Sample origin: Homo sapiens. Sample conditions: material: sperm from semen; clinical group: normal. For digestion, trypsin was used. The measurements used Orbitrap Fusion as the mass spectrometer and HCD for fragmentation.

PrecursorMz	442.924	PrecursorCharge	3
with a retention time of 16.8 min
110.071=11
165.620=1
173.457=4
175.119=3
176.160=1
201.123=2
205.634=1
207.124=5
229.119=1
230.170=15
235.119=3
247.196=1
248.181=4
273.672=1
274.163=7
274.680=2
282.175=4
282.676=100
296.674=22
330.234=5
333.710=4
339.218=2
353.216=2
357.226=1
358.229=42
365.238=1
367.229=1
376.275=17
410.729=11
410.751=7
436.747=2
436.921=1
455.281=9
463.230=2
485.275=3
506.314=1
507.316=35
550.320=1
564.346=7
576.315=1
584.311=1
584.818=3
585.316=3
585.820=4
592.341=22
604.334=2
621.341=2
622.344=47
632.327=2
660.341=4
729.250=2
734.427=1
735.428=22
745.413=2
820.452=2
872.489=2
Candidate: [TMT6plex]-QPHLDMK[TMT6plex]
Confidence: secure
Mods: a TMT 6/10/11-plex tag on the N-terminus and a TMT 6/10/11-plex tag on K7
Molecular formula: C53[13C]8H101N13[15N]2O15S
Taxon: Homo sapiens
Residues the ladder does not order: none
Peak annotations: imm. H = 110.07 | LD-CO internal = 201.12 | PH-CO internal = 207.12 | LD internal = 229.12 | tag ion = 230.17 | PH internal = 235.12 | b3^2+ = 296.67 | a1 = 330.23 | b4^2+ = 353.22 | b1 = 358.23 | y1 = 376.28 | b5^2+ = 410.73 | y5^2+ = 436.75 | p-H2O^3+ = 436.92 | b2 = 455.28 | PHLD internal = 463.23 | y6^2+ = 485.28 | y2 = 507.32 | a3 = 564.35 | b3 = 592.34 | y3-H2O = 604.33 | y3 = 622.34 | y4 = 735.43 | b5 = 820.45 | y5 = 872.49